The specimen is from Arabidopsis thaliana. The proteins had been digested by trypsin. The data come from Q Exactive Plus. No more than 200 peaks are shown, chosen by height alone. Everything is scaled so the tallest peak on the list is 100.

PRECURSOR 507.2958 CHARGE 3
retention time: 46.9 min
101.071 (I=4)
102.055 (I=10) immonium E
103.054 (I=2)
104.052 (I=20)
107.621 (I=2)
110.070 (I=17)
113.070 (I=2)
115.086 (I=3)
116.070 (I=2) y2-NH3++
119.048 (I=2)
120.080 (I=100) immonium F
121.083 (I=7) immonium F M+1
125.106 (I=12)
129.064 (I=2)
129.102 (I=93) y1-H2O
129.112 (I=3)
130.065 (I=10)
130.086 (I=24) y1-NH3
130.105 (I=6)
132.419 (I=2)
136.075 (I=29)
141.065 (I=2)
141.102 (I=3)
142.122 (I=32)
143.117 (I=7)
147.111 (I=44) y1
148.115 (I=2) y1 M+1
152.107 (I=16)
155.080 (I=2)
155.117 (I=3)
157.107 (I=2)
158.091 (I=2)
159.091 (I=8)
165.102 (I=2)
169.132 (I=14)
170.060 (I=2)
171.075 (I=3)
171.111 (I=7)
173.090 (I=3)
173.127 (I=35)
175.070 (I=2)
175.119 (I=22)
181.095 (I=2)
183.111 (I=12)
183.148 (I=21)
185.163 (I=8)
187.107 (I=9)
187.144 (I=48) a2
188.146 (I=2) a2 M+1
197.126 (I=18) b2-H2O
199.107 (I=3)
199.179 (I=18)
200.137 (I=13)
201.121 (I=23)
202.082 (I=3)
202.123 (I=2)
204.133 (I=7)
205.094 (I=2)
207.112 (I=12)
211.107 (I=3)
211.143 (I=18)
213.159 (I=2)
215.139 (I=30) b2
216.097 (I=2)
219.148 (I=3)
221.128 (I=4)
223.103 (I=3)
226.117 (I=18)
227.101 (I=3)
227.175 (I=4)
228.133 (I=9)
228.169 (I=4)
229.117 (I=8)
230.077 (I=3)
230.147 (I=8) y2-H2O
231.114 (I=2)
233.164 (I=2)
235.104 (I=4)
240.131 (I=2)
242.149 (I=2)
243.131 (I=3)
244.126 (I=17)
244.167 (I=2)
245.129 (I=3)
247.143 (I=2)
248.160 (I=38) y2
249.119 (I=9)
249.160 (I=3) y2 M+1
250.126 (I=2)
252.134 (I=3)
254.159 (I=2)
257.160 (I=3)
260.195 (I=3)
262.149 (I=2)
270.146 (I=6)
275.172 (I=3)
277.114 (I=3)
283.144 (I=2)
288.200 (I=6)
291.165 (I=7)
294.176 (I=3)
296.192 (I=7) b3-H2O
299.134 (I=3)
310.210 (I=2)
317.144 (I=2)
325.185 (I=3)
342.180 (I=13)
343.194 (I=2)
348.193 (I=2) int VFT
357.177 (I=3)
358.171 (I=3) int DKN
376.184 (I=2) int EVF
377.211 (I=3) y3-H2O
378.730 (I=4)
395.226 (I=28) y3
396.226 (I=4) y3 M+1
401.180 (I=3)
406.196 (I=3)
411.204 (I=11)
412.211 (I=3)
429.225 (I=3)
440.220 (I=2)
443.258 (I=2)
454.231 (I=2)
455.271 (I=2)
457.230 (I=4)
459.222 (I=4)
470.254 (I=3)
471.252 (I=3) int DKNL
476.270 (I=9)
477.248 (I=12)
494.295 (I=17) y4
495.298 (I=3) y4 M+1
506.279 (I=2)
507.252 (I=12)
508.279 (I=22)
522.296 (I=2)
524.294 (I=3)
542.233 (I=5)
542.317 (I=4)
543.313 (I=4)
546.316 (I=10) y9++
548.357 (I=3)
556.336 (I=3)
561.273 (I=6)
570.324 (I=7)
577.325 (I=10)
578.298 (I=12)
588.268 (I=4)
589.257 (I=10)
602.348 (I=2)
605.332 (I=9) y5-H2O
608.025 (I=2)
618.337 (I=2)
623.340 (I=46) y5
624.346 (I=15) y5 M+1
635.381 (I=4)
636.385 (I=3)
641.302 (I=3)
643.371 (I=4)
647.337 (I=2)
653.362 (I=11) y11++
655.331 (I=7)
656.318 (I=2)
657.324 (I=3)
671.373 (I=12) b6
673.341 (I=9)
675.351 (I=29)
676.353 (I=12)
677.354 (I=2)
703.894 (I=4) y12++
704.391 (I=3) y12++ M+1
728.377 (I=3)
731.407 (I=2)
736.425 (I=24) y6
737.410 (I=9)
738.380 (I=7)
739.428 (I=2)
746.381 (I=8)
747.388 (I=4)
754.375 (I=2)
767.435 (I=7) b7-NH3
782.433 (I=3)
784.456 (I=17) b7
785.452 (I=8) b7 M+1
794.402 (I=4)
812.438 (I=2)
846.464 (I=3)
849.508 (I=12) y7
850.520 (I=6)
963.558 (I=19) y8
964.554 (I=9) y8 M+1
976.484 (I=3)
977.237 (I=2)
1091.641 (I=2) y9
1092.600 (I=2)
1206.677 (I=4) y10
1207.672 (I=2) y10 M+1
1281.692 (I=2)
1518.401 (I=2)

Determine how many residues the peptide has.
Its length is 13 residues.

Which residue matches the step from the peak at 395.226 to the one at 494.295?
The gap comes to 99.069. The residue that fits is valine (V), residue mass 99.068.

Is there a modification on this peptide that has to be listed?
Modifications to report: none.

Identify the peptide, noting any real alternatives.
- LTVDKNLIEVFTK, 99%
Looks chimeric with: ISMPIMVAPTAMQK/3 at m/z 506.60, with 201.121 b2; 275.172 y2; 477.248 y4; 578.298 y5; 673.341 b6; 675.351 y6; 746.381 y7